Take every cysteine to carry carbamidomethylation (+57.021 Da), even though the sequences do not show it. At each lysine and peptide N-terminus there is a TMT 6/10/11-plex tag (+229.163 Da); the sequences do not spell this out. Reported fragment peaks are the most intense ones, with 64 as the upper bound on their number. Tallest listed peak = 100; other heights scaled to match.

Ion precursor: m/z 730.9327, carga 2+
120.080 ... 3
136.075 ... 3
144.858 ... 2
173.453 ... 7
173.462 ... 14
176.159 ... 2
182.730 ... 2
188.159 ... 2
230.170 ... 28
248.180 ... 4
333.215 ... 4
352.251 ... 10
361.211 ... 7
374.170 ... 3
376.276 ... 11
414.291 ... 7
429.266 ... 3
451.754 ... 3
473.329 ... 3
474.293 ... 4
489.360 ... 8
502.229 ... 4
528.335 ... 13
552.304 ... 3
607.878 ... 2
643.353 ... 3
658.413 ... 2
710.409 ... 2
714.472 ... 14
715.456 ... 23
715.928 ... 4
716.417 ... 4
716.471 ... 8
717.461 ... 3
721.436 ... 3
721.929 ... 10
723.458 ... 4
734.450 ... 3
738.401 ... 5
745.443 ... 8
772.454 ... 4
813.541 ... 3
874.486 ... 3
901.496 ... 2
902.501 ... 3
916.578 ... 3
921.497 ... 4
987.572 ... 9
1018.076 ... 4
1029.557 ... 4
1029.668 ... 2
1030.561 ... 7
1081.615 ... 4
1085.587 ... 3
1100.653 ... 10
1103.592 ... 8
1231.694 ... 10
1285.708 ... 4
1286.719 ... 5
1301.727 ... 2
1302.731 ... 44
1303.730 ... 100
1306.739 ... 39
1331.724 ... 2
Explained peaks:
- y1, 376.28
- y4, 723.46
- y5, 874.49
- y6, 987.57
- y7, 1100.65
- b1, 361.21
- b2, 474.29
- b4, 738.40
- b7, 1085.59
- a1, 333.22
- a4, 710.41
- parent-H2O^2, 721.93
- immonium F, 120.08
- intact tag, 230.17
Best match: MILELFSK with a sodium ion in place of a proton (+21.982 Da) (unlocalised)
Confidence in the match: uncertain, 40%
Also possible: something else (uncertain, 60%)
Neutral mass: 1459.851 Da

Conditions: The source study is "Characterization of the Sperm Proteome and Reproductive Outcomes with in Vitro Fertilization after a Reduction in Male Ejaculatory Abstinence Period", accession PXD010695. Species: Homo sapiens. Conditions of this sample: material: sperm from semen; clinical group: normal. Proteins were cut into peptides with trypsin. The measurements used Orbitrap Fusion as the mass spectrometer and HCD for fragmentation.